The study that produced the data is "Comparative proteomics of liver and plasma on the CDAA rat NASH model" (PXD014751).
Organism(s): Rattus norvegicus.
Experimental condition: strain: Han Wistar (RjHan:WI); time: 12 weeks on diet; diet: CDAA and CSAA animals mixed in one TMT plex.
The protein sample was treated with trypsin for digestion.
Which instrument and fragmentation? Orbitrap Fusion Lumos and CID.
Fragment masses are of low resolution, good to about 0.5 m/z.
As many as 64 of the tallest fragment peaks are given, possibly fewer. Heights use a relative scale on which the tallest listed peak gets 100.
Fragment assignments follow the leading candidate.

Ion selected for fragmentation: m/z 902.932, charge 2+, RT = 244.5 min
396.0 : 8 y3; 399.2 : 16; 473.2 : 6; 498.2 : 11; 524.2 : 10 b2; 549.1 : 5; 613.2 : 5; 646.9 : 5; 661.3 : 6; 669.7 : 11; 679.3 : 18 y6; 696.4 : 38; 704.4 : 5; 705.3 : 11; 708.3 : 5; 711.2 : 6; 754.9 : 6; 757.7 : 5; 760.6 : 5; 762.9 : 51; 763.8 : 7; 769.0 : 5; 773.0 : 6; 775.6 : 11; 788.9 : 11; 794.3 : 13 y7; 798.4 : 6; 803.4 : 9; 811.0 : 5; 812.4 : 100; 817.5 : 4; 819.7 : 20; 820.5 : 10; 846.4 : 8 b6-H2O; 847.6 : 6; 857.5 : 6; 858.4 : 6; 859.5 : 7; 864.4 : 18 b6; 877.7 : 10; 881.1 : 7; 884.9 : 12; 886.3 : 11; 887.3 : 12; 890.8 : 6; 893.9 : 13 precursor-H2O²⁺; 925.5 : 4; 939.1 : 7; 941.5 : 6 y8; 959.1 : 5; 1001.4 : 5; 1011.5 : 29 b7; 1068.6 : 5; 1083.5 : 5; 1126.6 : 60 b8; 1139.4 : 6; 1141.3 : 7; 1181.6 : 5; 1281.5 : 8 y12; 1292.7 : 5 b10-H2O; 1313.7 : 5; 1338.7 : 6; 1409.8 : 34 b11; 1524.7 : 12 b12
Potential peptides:
  [TMT6plex]-FFGPGEFDPSVDVY	fairly confident
PTMs: a TMT 6/10/11-plex tag on the N-terminus
Elemental formula: C84[13C]4H118N15[15N]O25
Theoretical neutral mass: 1803.8559 Da
Bond coverage: 6 of 13
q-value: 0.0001
Source protein: Phosphatidylinositol 5-phosphate 4-kinase type-2 beta (Pip4k2b, O88377)
Protein positions: 336-349
Species: Rattus norvegicus